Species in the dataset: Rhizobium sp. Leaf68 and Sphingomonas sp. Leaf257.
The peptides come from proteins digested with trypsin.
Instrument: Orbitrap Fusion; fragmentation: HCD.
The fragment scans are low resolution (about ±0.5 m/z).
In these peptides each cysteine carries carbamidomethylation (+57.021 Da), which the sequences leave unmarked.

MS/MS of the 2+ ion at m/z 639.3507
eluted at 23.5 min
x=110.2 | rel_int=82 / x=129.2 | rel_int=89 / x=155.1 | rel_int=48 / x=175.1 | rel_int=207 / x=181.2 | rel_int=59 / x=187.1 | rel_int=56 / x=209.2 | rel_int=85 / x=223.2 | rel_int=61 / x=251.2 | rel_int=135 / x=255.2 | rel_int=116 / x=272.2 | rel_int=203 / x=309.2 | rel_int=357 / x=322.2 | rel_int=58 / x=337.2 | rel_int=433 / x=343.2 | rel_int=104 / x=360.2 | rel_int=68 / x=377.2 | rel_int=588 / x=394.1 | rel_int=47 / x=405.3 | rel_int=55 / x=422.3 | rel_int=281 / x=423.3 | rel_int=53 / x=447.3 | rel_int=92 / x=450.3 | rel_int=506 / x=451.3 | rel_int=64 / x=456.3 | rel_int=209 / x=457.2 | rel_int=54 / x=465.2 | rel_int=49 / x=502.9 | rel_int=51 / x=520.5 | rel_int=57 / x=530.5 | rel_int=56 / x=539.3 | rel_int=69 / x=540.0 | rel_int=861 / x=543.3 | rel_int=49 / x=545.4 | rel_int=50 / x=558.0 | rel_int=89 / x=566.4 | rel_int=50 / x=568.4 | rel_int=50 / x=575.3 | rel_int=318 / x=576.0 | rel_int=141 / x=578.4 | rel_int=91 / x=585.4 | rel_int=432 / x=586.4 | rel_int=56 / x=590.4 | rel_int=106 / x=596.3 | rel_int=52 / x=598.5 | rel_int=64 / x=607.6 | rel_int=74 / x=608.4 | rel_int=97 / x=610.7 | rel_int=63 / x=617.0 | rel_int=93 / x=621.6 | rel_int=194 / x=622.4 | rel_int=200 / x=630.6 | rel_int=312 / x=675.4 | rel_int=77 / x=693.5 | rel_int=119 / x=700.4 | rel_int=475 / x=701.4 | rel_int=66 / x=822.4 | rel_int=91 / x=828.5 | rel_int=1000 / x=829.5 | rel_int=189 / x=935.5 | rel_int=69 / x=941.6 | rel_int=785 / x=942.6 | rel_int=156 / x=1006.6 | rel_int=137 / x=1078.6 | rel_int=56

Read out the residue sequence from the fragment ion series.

Converting the precursor at m/z 639.3507 (2+) to neutral mass gives 1276.687 Da.

From a start of water plus a proton (19.018), the y ions read from the C-terminal end:
y1 175.1: +156.1 = R
y2 272.2: +97.1 = P
y3 343.2: +71.0 = A
y4 456.3: +113.1 = L/I
y5 585.4: +129.1 = E
y6 700.4: +115.0 = D
y7 828.5: +128.1 = K/Q
y8 941.6: +113.1 = L/I
y9 1078.6: +137.0 = H
Delta mass, final y ion to intact peptide (MH+): 199.1 = a gap, perhaps A + K/Q

b ions: N-terminus first, starting mass one proton (1.007):
b? 129.2: +128.2 = a gap, perhaps K/Q, or A + G
b? 337.2: +208.0 = a gap, perhaps A + H
b? 450.3: +113.1 = L/I
b? 578.4: +128.1 = K/Q
b? 693.5: +115.1 = D
b? 822.4: +128.9 = E
b? 935.5: +113.1 = L/I
b? 1006.6: +71.1 = A
Spacing between the final b ion and MH+ minus water: 253.1 = a gap, perhaps P + R

b 129.2 plus y 1078.6 differs from the neutral mass plus two protons by 70.9 = A

Combined: [gap 128.2]AHL(K/Q)DELAPR. These steps give only the mass of each gap. L is written for L/I.

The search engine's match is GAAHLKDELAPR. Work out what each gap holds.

The gap of 128.2 is GA, calculated 128.059.
Total: 1276.689 Da calculated, 1276.687 Da from the precursor.

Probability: 99%
Labelled peaks: 110.2 [Imm-H], 129.2 [b2], 175.1 [y1], 255.2 [y2-NH3], 272.2 [y2], 309.2 [a4], 337.2 [b4], 343.2 [y3], 422.3 [a5], 450.3 [b5], 451.3 [b5 isotope], 456.3 [y4], 457.2 [y4 isotope], 540.0 [y9++], 566.4 [y10-H2O++], 568.4 [y5-NH3], 575.3 [y10++], 578.4 [b6], 585.4 [y5], 586.4 [y5 isotope], 630.6 [precursor-H2O++], 675.4 [b7-H2O], 693.5 [b7], 700.4 [y6], 701.4 [y6 isotope], 822.4 [b8], 828.5 [y7], 829.5 [y7 isotope], 935.5 [b9], 941.6 [y8], 942.6 [y8 isotope], 1006.6 [b10], 1078.6 [y9]